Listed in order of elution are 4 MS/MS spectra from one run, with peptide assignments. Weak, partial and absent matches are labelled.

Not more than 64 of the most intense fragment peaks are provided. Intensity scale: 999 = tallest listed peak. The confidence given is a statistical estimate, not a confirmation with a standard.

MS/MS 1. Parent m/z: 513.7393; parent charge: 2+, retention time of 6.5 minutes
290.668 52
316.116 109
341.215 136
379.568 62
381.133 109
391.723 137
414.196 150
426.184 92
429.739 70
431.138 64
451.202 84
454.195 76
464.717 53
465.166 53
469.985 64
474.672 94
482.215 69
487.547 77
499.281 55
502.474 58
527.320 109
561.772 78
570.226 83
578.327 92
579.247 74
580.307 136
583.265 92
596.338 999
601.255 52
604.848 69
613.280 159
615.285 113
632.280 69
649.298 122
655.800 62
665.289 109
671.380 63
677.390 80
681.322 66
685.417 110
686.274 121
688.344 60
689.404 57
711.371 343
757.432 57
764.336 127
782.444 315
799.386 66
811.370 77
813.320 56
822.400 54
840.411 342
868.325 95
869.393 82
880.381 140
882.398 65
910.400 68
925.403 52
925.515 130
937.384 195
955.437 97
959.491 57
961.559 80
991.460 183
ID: ADEDPGTPKP (prob. 0.99)
Intensity explained: 33%; Measured neutral mass: 1025.464 Da; Cleavage: one end was not made by the enzyme; Stretches of unproven order: G6-T7, P8-P10
Explained peaks:
290.668 52 ?
316.116 109 b_3
341.215 136 y_3
379.568 62 ?
381.133 109 ?
391.723 137 ?
414.196 150 ?
426.184 92 ?
429.739 70 ?
431.138 64 b_4
451.202 84 ?
454.195 76 ?
464.717 53 ?
465.166 53 ?
469.985 64 ?
474.672 94 ?
482.215 69 ?
487.547 77 ?
499.281 55 y_5
502.474 58 ?
527.320 109 ?
561.772 78 ?
570.226 83 ?
578.327 92 y_6-H2O
579.247 74 ?
580.307 136 ?
583.265 92 ?
596.338 999 y_6
601.255 52 ?
604.848 69 ?
613.280 159 ?
615.285 113 ?
632.280 69 ?
649.298 122 ?
655.800 62 ?
665.289 109 ?
671.380 63 ?
677.390 80 ?
681.322 66 ?
685.417 110 ?
686.274 121 b_7
688.344 60 ?
689.404 57 ?
711.371 343 y_7
757.432 57 ?
764.336 127 ?
782.444 315 ?
799.386 66 ?
811.370 77 ?
813.320 56 ?
822.400 54 y_8-H2O
840.411 342 y_8
868.325 95 ?
869.393 82 ?
880.381 140 ?
882.398 65 ?
910.400 68 ?
925.403 52 ?
925.515 130 ?
937.384 195 ?
955.437 97 y_9
959.491 57 ?
961.559 80 ?
991.460 183 ?

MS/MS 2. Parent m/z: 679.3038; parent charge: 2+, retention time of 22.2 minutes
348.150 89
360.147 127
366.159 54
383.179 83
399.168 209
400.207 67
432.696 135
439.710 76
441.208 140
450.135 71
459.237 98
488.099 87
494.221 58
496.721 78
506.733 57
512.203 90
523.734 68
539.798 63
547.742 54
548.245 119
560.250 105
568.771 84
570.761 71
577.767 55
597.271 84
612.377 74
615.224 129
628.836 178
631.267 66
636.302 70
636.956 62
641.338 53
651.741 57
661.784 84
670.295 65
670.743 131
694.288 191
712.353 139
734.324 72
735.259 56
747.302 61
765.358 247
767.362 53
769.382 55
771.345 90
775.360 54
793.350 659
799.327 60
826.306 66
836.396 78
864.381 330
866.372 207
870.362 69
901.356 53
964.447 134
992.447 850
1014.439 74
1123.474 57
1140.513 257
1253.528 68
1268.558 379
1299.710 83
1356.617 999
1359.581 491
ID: DSGRDYVAQFEA (prob. 0.65)
Measured neutral mass: 1356.593 Da
Explained peaks:
348.150 89 y_3-H2O
360.147 127 ?
366.159 54 y_3
383.179 83 ?
399.168 209 b_4-NH3
400.207 67 ?
432.696 135 b_8²⁺
439.710 76 ?
441.208 140 ?
450.135 71 ?
459.237 98 ?
488.099 87 ?
494.221 58 y_4
496.721 78 b_9²⁺
506.733 57 ?
512.203 90 ?
523.734 68 ?
539.798 63 ?
547.742 54 ?
548.245 119 y_5-NH3
560.250 105 ?
568.771 84 ?
570.761 71 ?
577.767 55 ?
597.271 84 ?
612.377 74 ?
615.224 129 ?
628.836 178 ?
631.267 66 ?
636.302 70 ?
636.956 62 ?
641.338 53 ?
651.741 57 ?
661.784 84 ?
670.295 65 prec-H2O²⁺
670.743 131 ?
694.288 191 b_6
712.353 139 ?
734.324 72 ?
735.259 56 ?
747.302 61 ?
765.358 247 a_7
767.362 53 ?
769.382 55 ?
771.345 90 ?
775.360 54 ?
793.350 659 b_7
799.327 60 ?
826.306 66 ?
836.396 78 ?
864.381 330 b_8
866.372 207 ?
870.362 69 ?
901.356 53 ?
964.447 134 a_9
992.447 850 b_9
1014.439 74 ?
1123.474 57 ?
1140.513 257 ?
1253.528 68 ?
1268.558 379 b_11
1299.710 83 ?
1356.617 999 ?
1359.581 491 ?

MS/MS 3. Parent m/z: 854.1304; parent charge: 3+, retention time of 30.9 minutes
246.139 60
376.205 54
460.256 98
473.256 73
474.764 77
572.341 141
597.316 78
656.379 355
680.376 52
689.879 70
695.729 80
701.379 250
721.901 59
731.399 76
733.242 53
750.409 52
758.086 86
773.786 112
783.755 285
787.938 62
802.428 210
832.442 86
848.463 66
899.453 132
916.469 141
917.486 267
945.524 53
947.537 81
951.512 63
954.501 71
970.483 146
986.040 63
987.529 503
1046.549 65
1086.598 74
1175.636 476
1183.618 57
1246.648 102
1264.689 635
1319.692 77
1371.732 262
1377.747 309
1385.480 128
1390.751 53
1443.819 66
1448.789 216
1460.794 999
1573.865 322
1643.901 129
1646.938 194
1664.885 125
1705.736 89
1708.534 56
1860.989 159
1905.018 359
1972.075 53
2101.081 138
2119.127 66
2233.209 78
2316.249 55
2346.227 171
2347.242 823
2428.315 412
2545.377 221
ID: PVPPPPAPPPPPTFALANTEKPTLN (prob. 0.90)
Intensity explained: 50%; Measured neutral mass: 2559.369 Da; Cleavage: one end was not made by the enzyme; Stretches of unproven order: P1-A7, P11-A15, K21-L24
Explained peaks:
246.139 60 ?
376.205 54 ?
460.256 98 internal PPPPA
473.256 73 ?
474.764 77 ?
572.341 141 y_5
597.316 78 ?
656.379 355 b_7
680.376 52 ?
689.879 70 ?
695.729 80 ?
701.379 250 y_6
721.901 59 ?
731.399 76 ?
733.242 53 ?
750.409 52 ?
758.086 86 ?
773.786 112 ?
783.755 285 ?
787.938 62 ?
802.428 210 y_7
832.442 86 ?
848.463 66 prec-NH3³⁺
899.453 132 y_8-NH3
916.469 141 y_8
917.486 267 ?
945.524 53 ?
947.537 81 b_10
951.512 63 ?
954.501 71 ?
970.483 146 y_9-NH3
986.040 63 ?
987.529 503 y_9
1046.549 65 ?
1086.598 74 ?
1175.636 476 ?
1183.618 57 ?
1246.648 102 ?
1264.689 635 ?
1319.692 77 ?
1371.732 262 b_14-H2O
1377.747 309 ?
1385.480 128 ?
1390.751 53 ?
1443.819 66 ?
1448.789 216 ?
1460.794 999 b_15
1573.865 322 b_16
1643.901 129 ?
1646.938 194 ?
1664.885 125 ?
1705.736 89 ?
1708.534 56 ?
1860.989 159 ?
1905.018 359 y_18
1972.075 53 ?
2101.081 138 ?
2119.127 66 ?
2233.209 78 ?
2316.249 55 ?
2346.227 171 y_23-H2O
2347.242 823 y_23-NH3
2428.315 412 b_24
2545.377 221 ?

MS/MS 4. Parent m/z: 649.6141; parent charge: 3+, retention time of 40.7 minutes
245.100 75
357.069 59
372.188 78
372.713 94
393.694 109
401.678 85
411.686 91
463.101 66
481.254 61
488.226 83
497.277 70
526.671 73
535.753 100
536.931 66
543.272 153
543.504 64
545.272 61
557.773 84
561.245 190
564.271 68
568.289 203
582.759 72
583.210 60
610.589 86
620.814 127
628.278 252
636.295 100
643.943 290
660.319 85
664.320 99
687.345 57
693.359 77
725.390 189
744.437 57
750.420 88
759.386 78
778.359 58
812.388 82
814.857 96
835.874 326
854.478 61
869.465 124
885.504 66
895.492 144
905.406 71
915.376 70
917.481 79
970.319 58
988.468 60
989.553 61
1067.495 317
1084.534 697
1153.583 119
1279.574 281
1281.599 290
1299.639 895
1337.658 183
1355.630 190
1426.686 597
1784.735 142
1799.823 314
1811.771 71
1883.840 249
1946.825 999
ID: M[+15.9949]EDEADSEEGLDLKGGHV (prob. 0.99)
Intensity explained: 41%; Measured neutral mass: 1945.820 Da; Cleavage: one end was not made by the enzyme; Stretches of unproven order: G10-L11, D12-L13, K14-H17
Explained peaks:
245.100 75 ?
357.069 59 ?
372.188 78 ?
372.713 94 ?
393.694 109 ?
401.678 85 ?
411.686 91 ?
463.101 66 ?
481.254 61 ?
488.226 83 ?
497.277 70 y_5
526.671 73 ?
535.753 100 ?
536.931 66 ?
543.272 153 ?
543.504 64 ?
545.272 61 ?
557.773 84 ?
561.245 190 ?
564.271 68 ?
568.289 203 y_11-H2O²⁺
582.759 72 ?
583.210 60 ?
610.589 86 ?
620.814 127 y_12²⁺
628.278 252 prec-CH4SO³⁺
636.295 100 ?
643.943 290 prec-NH3³⁺
660.319 85 ?
664.320 99 ?
687.345 57 ?
693.359 77 ?
725.390 189 y_7
744.437 57 ?
750.420 88 ?
759.386 78 ?
778.359 58 y_15²⁺
812.388 82 ?
814.857 96 ?
835.874 326 y_16²⁺
854.478 61 ?
869.465 124 ?
885.504 66 ?
895.492 144 y_9
905.406 71 ?
915.376 70 b_17²⁺
917.481 79 ?
970.319 58 ?
988.468 60 ?
989.553 61 ?
1067.495 317 ?
1084.534 697 ?
1153.583 119 y_11
1279.574 281 ?
1281.599 290 ?
1299.639 895 ?
1337.658 183 y_13-H2O
1355.630 190 y_13
1426.686 597 y_14
1784.735 142 ?
1799.823 314 y_17
1811.771 71 b_17-H2O
1883.840 249 ?
1946.825 999 prec

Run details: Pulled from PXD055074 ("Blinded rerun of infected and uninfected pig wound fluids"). The origin of the sample is Sus scrofa domesticus. The proteins underwent trypsin digestion. Instrument = timsTOF HT.